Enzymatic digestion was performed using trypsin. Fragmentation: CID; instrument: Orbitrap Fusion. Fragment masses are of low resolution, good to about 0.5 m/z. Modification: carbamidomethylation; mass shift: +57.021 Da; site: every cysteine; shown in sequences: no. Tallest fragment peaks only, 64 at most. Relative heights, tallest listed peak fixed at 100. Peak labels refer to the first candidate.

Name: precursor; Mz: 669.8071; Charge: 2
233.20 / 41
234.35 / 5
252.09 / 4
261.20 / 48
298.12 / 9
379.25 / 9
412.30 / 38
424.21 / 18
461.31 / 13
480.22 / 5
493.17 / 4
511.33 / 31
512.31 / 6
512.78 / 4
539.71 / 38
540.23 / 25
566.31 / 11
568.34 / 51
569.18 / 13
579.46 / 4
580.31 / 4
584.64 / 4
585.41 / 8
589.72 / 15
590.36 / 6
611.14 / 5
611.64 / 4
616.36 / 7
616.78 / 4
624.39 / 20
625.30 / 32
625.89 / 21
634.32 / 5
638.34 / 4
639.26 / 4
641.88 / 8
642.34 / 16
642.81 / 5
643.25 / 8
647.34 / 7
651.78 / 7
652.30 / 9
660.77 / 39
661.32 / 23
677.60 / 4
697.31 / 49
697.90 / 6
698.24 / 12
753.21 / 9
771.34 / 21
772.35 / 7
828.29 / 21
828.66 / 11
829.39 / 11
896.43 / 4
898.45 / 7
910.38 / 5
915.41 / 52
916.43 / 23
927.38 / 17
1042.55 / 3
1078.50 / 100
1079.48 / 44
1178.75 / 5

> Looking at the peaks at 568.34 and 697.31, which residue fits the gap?
Observed difference: 128.97. Matching residue: glutamate (E). Residue mass: 129.04.

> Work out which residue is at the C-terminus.
Alanine, symbol A.

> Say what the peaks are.
y3+ +HAA at 298.12 | y4+ +N at 412.30 | y5+ +V at 511.33 | y6+ +G at 568.34 | y7+ +E at 697.31 | y9+ +SM at 915.41 | y10+ +Y at 1078.50 | y10++ at 539.71 | b2+ +FL at 261.20 | b3+ +Y at 424.21 | b5+ +SM at 642.34 | b6+ +E at 771.34 | b8+ +GV at 927.38 | b11++ +NHA at 625.30 | y9-NH3+ at 898.45 | b5-H2O+ at 624.39 | b8-NH3+ at 910.38 | a2+ at 233.20 | y8+ or b7+ at 828.29 | prec-H2O++ at 660.77 | y5+ M+1 at 512.31 | y6+ M+1 at 569.18 | b6+ M+1 at 772.35 | y9+ M+1 at 916.43 | y10+ M+1 at 1079.48

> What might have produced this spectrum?
1) FLYSMEGVNHAA - 0.99

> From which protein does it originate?
Ribulose bisphosphate carboxylase large chain (rbcL, Q9GFX2), residues 193 to 204.

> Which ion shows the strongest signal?
Ion: y10+. m/z: 1078.50. Corresponds to the last 10 residues (YSMEGVNHAA), charge 1+.

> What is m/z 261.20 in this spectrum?
The peak at m/z 261.20 comes from b2+, that is, the first 2 residues (FL), charge 1+.